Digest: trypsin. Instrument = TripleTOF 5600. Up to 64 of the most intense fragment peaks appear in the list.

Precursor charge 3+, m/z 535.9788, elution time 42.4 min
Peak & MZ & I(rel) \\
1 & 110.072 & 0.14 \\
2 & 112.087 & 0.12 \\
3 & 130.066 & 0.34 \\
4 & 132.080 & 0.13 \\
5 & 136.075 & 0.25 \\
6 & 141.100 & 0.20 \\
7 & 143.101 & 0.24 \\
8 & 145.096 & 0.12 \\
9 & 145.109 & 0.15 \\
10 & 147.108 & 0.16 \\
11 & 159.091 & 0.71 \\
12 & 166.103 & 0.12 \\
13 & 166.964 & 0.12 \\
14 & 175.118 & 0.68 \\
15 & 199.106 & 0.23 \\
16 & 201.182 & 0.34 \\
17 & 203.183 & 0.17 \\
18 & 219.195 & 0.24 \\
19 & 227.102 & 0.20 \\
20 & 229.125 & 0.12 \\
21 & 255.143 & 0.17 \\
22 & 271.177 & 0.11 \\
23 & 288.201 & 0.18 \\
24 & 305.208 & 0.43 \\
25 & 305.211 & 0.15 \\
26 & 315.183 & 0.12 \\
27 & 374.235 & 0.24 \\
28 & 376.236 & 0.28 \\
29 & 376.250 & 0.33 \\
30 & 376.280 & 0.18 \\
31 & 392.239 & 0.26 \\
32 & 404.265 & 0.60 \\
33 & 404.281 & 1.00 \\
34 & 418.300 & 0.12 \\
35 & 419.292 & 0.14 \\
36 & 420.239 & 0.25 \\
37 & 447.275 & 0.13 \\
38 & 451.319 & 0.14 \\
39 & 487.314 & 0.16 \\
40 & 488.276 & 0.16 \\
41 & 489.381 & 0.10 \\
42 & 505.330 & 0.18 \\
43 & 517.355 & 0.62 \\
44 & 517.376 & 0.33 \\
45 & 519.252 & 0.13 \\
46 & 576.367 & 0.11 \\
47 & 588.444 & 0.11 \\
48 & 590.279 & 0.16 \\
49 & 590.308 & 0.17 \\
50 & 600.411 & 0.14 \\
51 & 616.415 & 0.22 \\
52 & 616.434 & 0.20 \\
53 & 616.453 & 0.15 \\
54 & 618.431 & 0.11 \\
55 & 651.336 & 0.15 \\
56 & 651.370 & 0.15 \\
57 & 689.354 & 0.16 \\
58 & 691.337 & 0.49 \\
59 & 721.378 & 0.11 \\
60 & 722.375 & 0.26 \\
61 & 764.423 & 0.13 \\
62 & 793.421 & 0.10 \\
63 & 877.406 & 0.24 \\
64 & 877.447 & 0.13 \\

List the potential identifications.
(itraq8)-VIVLWTANTER [0.99]

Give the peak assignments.
112.087 imm R-NH3, 159.091 imm W, 175.118 y1+, 305.211 tag ion, 376.280 a1+, 404.281 b1+, 517.355 b2+, 519.252 y4+, 588.444 a3+, 590.279 y5+, 616.434 b3+, 691.337 y6+, 877.406 y7+

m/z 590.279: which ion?
The ion y5+ accounts for m/z 590.279: the last 5 residues (ANTER), charge 1+.